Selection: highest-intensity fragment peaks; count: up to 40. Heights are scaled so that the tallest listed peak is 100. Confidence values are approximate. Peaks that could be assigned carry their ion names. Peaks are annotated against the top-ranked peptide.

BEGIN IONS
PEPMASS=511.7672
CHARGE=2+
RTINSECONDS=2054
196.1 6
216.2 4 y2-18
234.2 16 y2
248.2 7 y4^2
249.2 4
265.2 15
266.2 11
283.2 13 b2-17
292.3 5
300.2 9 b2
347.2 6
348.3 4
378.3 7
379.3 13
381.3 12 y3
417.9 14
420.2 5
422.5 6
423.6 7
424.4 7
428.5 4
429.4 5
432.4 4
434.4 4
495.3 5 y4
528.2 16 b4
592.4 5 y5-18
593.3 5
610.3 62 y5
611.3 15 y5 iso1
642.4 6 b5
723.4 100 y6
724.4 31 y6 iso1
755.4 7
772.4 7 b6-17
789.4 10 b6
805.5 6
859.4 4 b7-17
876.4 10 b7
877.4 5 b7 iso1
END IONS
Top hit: NK[+57.0215]LDNFSK
Estimated probability: 75%
Also possible: none
Precursor neutral mass: 1021.520 Da

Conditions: The sample: organism: Bdellovibrio bacteriovorus; material: cells; extract: sucrose gradient top fraction (soluble cytosolic proteins); method: LTQ Orbitrap Velos, CID, 120 min stepped gradient. The protease here was trypsin. Fragmentation | CID. Fragments were measured at unit resolution, so match them within 0.5 m/z.